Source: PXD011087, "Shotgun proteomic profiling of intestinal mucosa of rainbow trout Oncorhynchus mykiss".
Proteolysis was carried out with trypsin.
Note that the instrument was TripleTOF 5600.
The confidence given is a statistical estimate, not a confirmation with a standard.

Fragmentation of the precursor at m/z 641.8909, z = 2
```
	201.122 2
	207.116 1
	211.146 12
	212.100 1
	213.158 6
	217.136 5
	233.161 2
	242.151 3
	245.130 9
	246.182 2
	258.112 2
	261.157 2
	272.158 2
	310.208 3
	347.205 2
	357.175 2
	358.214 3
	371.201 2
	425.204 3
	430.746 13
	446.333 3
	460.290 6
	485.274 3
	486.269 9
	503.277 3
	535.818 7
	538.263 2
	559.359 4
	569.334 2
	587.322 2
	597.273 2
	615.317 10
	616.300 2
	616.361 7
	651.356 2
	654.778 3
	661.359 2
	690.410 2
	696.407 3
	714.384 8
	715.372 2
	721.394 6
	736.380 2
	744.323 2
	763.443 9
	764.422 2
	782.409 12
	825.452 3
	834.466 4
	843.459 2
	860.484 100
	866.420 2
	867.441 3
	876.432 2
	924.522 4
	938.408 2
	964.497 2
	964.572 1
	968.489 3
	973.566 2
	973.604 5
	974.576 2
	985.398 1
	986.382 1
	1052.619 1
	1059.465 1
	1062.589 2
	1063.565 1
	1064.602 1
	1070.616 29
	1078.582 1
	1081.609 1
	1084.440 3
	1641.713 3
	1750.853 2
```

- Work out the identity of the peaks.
  213.158 → b2
233.161 → internal-FL-CO
246.182 → y2
261.157 → internal-FL
310.208 → b3
357.175 → internal-QEV
430.746 → y7^2
485.274 → y4-H2O
486.269 → internal-PFLQ
503.277 → y4
535.818 → y9^2
616.361 → y5
696.407 → internal-PLPFLQ
763.443 → y6
843.459 → y7-NH3
860.484 → y7
973.566 → y8
974.576 → y8 13C
1052.619 → y9-H2O
1070.616 → y9

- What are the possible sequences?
  VLPLPFLQEVK, 0.99